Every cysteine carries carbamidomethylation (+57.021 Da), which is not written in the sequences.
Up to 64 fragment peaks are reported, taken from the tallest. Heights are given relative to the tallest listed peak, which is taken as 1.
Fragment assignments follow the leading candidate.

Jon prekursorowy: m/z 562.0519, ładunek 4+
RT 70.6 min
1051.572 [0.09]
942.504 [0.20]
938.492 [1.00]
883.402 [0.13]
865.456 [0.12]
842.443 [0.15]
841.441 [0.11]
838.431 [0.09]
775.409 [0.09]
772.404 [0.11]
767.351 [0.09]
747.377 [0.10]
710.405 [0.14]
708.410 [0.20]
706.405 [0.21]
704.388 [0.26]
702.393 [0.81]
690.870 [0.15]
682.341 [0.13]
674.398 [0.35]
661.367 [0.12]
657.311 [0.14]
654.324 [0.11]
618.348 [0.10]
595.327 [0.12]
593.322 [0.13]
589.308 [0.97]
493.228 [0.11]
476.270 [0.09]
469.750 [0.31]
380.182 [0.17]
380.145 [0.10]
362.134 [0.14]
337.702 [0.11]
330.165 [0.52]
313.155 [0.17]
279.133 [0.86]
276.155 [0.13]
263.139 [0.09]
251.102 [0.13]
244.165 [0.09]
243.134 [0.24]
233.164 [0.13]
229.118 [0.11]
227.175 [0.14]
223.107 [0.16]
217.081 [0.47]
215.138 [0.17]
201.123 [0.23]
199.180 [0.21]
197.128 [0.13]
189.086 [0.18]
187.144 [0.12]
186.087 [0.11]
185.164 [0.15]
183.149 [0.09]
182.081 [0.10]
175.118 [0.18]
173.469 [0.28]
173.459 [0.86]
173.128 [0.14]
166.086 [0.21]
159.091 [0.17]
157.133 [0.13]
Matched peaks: 276.155: y2; 476.270: y4; 704.388: y6; 841.441: y7; 938.492: y8; 469.750: y8++; 1051.572: y9; 690.870: y12++; 772.404: y13++; 589.308: b5; 702.393: b6; 865.456: b7; 674.398: a6; 330.165: int. SEL; 362.134: int. YSE-H2O; 380.145: int. YSE; 493.228: int. IYSE
Proposed peptide: IRDFGIYSELLPHDLSIEK
Match probability: 99%
Lower-ranked matches: none
Modified residues: none | Molecular formula: C103H161N25O31 | Calculated mass: 2244.1790 Da | Intensity explained: 38% | Bonds covered: 9 of 18 | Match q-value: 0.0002 | Residues the ladder does not order: I1-G5, S8-L10, D14-L15, S16-I17, E18-K19

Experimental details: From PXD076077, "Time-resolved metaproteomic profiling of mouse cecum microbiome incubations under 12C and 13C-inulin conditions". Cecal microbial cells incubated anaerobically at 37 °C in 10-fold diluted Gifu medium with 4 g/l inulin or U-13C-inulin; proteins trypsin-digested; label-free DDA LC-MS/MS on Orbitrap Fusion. Proteolysis was carried out with trypsin. Fragment spectra were generated by HCD and measured on Orbitrap Fusion.